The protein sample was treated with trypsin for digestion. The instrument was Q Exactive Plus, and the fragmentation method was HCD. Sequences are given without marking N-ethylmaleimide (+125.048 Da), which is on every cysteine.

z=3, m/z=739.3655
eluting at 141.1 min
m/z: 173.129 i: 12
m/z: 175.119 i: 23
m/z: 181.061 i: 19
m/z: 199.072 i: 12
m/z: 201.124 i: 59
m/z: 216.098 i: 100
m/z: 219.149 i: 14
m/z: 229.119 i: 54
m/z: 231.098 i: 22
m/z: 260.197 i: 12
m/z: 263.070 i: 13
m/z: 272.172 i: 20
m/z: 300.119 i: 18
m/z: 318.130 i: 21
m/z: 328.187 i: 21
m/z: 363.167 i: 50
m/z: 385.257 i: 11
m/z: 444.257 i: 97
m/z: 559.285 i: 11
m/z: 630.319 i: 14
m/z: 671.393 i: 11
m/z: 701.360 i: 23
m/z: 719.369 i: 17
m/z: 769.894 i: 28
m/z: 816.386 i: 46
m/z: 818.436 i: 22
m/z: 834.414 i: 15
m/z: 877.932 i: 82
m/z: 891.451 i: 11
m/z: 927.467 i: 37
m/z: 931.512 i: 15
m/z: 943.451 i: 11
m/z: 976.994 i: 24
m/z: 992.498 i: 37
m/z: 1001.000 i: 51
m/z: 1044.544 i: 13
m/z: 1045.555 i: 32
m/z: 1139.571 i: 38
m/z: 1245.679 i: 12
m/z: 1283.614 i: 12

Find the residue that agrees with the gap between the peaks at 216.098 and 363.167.
Taking the difference yields 147.069, in agreement with phenylalanine (F), residue mass 147.068.

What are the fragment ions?
175.119 (y1); 891.451 (y8); 992.498 (y9); 1139.571 (y10); 719.369 (y13^2+); 769.894 (y14^2+); 834.414 (y15^2+); 877.932 (y16^2+); 927.467 (y17^2+); 1001.000 (y18^2+); 216.098 (b2); 363.167 (b3); 199.072 (b2-NH3); 231.098 (int(ET)); 300.119 (int(SET-H2O)); 318.130 (int(SET))

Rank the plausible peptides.
  SQFVSETANLFTDEKTATAR - confident, 99%